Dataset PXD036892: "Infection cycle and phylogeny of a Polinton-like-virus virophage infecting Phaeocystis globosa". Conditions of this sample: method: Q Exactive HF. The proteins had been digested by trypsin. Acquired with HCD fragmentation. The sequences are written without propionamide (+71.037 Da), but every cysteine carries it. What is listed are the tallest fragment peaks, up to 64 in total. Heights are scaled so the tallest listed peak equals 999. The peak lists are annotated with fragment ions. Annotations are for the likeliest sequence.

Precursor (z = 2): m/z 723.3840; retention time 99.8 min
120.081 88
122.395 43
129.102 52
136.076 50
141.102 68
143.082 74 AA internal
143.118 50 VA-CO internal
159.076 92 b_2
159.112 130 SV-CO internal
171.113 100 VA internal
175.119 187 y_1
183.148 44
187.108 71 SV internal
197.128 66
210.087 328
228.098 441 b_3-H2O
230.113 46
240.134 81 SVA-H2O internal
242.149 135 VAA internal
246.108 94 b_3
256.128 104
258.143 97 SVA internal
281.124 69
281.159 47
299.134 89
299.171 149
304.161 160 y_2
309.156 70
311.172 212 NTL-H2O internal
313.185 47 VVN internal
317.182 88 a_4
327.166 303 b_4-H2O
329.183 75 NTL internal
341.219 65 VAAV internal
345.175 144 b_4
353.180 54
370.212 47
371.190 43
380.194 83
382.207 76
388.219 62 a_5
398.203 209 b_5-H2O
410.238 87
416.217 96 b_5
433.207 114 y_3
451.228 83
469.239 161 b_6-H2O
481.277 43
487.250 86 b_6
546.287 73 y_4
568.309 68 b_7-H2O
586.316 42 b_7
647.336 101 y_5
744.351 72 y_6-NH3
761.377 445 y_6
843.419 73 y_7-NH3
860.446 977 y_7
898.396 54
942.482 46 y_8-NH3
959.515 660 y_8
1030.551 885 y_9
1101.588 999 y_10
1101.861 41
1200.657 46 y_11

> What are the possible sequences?
ASSVAAVVNTLEER (almost certain)

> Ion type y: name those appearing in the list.
y1, y2, y3, y4, y5, y6, y7, y8, y9, y10 and y11.

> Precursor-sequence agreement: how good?
The theoretical value, m/z 723.3834, yields a relative error of +0.9 ppm.

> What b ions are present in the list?
b2, b3, b4, b5, b6 and b7.

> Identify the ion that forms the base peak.
Peak at m/z 1101.588, assigned y_10: the last 10 residues (AAVVNTLEER), charge 1+.